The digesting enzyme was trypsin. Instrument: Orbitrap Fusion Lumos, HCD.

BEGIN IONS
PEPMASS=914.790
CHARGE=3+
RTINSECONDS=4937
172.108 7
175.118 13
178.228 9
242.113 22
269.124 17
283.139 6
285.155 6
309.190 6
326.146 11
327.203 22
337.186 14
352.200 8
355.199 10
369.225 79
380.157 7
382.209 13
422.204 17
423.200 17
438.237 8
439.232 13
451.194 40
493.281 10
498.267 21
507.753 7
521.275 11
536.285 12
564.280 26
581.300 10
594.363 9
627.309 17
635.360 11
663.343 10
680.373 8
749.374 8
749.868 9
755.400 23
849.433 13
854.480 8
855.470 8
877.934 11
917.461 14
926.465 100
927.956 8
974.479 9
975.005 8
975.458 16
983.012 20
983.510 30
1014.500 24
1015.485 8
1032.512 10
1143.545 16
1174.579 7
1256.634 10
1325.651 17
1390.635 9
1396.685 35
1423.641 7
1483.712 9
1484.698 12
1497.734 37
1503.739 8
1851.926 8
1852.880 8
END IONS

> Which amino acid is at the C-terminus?
Arginine (R).

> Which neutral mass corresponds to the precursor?
2741.348 Da, i.e. (m/z − 1.00728) × 3.

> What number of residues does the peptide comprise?
Length: 26 residues.

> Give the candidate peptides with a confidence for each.
AAGPGNLVLPGSLTAS(ph)LEC(cam)VKEEPPR (0.99)

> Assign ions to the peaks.
a_3 (172.108); y_1 (175.118); int. PGS (242.113); int. PGN (269.124); int. AGPG (283.139); int. GNL (285.155); int. GPGN (326.146); int. NLV (327.203); y_3-NH3 (352.200); int. LPGS (355.199); y_3 (369.225); int. PGNL (382.209); b_6-NH3 (451.194); y_4 (498.267); y_8²⁺ (507.753); b_7-NH3 (564.280); b_7 (581.300); int. PGNLVL (594.363); y_5 (627.309); b_8-NH3 (663.343); b_8 (680.373); y_13-H3PO4²⁺ (749.374); y_6 (755.400); y_15-H3PO4²⁺ (849.433); y_7 (854.480); y_16-H3PO4²⁺ (877.934); y_17-H3PO4²⁺ (926.465); y_17²⁺ (975.458); y_18-H3PO4²⁺ (983.012); y_18-H3PO4²⁺ 13C (983.510); y_8 (1014.500); y_9 (1143.545); y_10 (1256.634); y_11-H3PO4 (1325.651); y_12-H3PO4 (1396.685); y_11 (1423.641); y_13-H3PO4 (1497.734); y_17-H3PO4 (1851.926); y_16 (1852.880)

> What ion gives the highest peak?
The m/z 926.465 peak is y_17-H3PO4²⁺, meaning the last 17 residues (PGSLTASLECVKEEPPR), charge 2+ after loss of phosphoric acid.

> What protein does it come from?
APC membrane recruitment protein 2 (Amer2, Q8CCJ4), residues 212 to 237.

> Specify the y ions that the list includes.
y1, y3, y4, y5, y6, y7, y8, y9, y10, y11, y16 and y17.

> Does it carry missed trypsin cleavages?
Cleavage did not occur after K21; the total is 1.